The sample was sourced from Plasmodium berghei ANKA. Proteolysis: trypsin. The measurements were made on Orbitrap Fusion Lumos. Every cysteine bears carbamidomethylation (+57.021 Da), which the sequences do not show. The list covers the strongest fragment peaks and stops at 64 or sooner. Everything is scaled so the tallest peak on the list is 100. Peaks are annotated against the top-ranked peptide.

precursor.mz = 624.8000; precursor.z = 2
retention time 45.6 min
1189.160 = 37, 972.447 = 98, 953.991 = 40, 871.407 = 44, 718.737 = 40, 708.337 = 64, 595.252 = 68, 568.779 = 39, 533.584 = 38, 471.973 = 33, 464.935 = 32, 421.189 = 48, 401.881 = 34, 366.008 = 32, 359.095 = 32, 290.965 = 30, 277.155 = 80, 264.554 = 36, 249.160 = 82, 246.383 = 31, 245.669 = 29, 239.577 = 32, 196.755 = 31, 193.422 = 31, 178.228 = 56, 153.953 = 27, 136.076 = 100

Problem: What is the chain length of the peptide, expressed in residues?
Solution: A total of 10 residues.

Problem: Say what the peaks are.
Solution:
136.076 → Imm-Y
249.160 → a2
277.155 → b2
421.189 → y3
595.252 → y5
708.337 → y6
871.407 → y7
972.447 → y8

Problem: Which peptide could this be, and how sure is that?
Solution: YLTYLSSCNK, 0.99

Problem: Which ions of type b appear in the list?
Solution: b2.

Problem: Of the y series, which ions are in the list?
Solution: y3, y5, y6, y7 and y8.

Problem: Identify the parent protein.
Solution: Myosin K, putative (PBANKA_0908500, A0A509AJF0), residues 219 to 228.

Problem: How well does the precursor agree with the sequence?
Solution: Referenced to the computed m/z of 624.8001, the error is -0.1 ppm.